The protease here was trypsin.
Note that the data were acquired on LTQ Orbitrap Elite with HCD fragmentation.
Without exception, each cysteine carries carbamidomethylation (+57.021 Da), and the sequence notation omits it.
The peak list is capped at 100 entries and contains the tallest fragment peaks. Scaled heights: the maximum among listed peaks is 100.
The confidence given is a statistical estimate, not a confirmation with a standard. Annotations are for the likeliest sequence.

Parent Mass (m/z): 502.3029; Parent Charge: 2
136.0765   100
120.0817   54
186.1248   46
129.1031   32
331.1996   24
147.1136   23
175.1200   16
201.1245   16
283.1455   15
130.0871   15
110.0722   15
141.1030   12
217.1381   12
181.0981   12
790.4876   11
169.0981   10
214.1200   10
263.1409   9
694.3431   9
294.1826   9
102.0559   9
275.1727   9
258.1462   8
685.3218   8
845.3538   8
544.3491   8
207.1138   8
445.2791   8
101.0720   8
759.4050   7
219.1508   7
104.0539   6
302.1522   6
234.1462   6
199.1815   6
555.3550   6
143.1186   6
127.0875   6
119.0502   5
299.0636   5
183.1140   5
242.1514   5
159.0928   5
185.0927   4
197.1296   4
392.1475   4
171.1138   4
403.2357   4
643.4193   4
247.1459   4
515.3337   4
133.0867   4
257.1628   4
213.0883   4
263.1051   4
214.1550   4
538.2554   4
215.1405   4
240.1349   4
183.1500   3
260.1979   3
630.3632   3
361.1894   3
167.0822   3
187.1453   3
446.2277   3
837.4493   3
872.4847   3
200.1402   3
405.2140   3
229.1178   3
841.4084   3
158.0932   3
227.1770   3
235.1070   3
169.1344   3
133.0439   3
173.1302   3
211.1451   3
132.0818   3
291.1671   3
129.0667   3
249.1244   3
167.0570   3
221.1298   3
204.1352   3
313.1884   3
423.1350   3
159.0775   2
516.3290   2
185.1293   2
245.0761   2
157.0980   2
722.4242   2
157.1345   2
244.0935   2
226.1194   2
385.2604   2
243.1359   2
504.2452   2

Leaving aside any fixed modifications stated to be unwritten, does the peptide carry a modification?
None to report.

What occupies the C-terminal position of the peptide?
Lysine, i.e. K.

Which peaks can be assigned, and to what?
y1 +K = 147.1136; y2 +Q = 275.1727; y4 +GI = 445.2791; y5 +V = 544.3491; y6 +V = 643.4193; y7 +F = 790.4876; b2 +NV = 214.1200; b3 +F = 361.1894; y1-H2O = 129.1031; y1-NH3 = 130.0871; y2-H2O = 257.1628; y2-NH3 = 258.1462; a2 = 186.1248; FVVG internal = 403.2357; immonium Q = 101.0720; immonium F = 120.0817

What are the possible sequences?
NVFVVGIQK
Match confidence: confident
Other contenders: none found

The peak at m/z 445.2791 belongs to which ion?
Ion: y4. m/z: 445.2791. Corresponds to the last 4 residues (GIQK), charge 1+.

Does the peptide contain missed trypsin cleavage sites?
No missed cleavages.

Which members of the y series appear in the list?
y1, y2, y4, y5, y6 and y7.